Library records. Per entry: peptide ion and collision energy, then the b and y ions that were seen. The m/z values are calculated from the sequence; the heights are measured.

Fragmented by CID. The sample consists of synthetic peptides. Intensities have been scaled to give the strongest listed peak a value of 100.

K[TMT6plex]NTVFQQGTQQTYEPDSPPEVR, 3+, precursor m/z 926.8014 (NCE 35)
448.727;1 = y8^2
472.308;1 = b2
500.283;2 = y4
538.309;2 = b7^2
573.356;1 = b3
597.336;32 = y5
617.343;2 = b9^2
672.424;13 = b4
681.372;5 = b10^2
684.367;13 = y6
709.333;2 = y12^2
745.402;10 = b11^2
773.363;4 = y13^2
795.925;15 = b12^2
799.394;2 = y7
819.493;8 = b5
823.886;1 = y14^2
852.397;5 = y15^2
877.457;24 = b13^2
896.447;100 = y8
916.427;2 = y16^2
941.978;29 = b14^2
947.551;7 = b6
980.456;2 = y17^2
990.505;1 = b15^2
1025.490;25 = y9
1048.018;4 = b16^2
1053.990;3 = y18^2
1075.610;9 = b7
1091.534;40 = b17^2
1132.631;3 = b8
1188.553;11 = y10
1233.679;3 = b9
1253.108;2 = b20^2
1289.601;7 = y11
1302.643;8 = b21^2
1361.737;3 = b10
1417.659;3 = y12

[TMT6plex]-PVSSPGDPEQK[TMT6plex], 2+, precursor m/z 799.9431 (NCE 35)
376.276;3 = y1
426.291;7 = b2
504.334;8 = y2
513.323;7 = b3
600.355;12 = b4
730.430;100 = y4
754.430;2 = b6
869.457;86 = b7
902.478;1 = y6
999.531;13 = y7
1086.563;3 = y8
1095.552;3 = b9
1173.595;5 = y9
1223.611;1 = b10

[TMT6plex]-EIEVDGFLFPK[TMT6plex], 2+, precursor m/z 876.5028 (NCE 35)
359.213;13 = b1
376.276;14 = y1
472.297;13 = b2
473.328;100 = y2
576.337;1 = y8^2
601.339;24 = b3
620.397;30 = y3
700.408;17 = b4
733.481;15 = y4
815.435;92 = b5
937.571;68 = y6
1019.525;28 = b7
1052.598;16 = y7
1132.609;38 = b8
1151.666;11 = y8
1279.677;56 = b9
1280.709;37 = y9
1376.730;1 = b10
1393.793;6 = y10

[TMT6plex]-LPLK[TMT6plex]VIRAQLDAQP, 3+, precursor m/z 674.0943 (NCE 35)
343.254;5 = b1
639.955;2 = b7^2
739.503;5 = b9^2
796.045;5 = b10^2
839.514;10 = y13^2
853.558;29 = b11^2
889.077;34 = b12^2
898.474;2 = y8
953.106;100 = b13^2